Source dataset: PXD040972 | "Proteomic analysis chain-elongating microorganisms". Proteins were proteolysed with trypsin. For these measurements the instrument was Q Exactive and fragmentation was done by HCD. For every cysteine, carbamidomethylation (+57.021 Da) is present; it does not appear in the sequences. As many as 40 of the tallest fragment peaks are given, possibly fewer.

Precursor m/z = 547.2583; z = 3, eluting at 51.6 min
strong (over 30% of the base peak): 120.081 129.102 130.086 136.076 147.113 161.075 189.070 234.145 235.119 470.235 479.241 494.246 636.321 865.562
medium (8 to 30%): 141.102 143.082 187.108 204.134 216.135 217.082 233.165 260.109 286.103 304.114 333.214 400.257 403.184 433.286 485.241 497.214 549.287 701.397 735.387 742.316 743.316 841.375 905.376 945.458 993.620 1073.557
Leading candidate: GSTPHFDYVSSEVSK [99%]
Error: +0.3 ppm
Matched intensity: 60%
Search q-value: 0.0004
Residues whose order the peaks leave open: G1-D7, S11-E12
Assigned peaks:
| m/z | ion |
|---|---|
| 147.113 | y1 |
| 234.145 | y2 |
| 333.214 | y3 |
| 549.287 | y5 |
| 636.321 | y6 |
| 735.387 | y7 |
| 742.316 | b7 |
| 905.376 | b8 |
| 129.102 | y1-H2O |
| 130.086 | y1-NH3 |
| 216.135 | y2-H2O |
| 187.108 | int(VS) |
| 217.082 | int(SE) |
| 235.119 | int(PH) |
| 286.103 | int(SSE-H2O) |
| 304.114 | int(SSE) |
| 403.184 | int(VSSE) |
| 497.214 | int(PHFD) |
| 120.081 | Imm-F |
| 136.076 | Imm-Y |